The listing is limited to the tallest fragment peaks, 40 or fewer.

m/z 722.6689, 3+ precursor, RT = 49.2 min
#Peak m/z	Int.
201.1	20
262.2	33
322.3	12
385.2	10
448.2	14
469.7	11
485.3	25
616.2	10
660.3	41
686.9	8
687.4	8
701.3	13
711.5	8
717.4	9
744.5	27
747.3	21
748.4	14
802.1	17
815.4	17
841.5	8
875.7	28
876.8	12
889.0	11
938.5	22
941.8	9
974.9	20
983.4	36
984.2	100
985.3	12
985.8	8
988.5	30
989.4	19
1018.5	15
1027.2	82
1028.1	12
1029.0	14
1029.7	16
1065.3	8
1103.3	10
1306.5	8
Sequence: ISSEFDDRIN(deam)GALSPDADSR
How sure: highly likely, 95%
Modifications: deamidation on N10
Formula: C89H140N26O37
Calculated mass: 2164.9873 Da
Bond coverage: 12 of 19
Residues the ladder does not order: S3-E4, R8-N10, G11-A12, P15-D16, A17-D18, S19-R20
Annotation: y2 262.2 | y4 448.2 | y6 660.3 | y7 747.3 | y10 988.5 | y13^2 686.9 | y14^2 744.5 | y15^2 802.1 | y16^2 875.7 | y18^2 983.4 | y19^2 1027.2 | b2 201.1 | b12 1306.5 | b13-H2O^2 701.3 | y10 13C 989.4

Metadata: The biological source of the sample is Arabidopsis thaliana. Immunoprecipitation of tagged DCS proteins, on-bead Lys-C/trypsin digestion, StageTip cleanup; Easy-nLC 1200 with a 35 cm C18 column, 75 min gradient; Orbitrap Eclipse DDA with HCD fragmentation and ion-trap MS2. Sample conditions: genotype: DCS6 overexpression (YFP tag); treatment: immunoprecipitation bait DCS6 (YFP tag). Proteins were subjected to digestion with trypsin. The data were collected using HCD fragmentation. The fragment scans are low resolution (about ±0.5 m/z).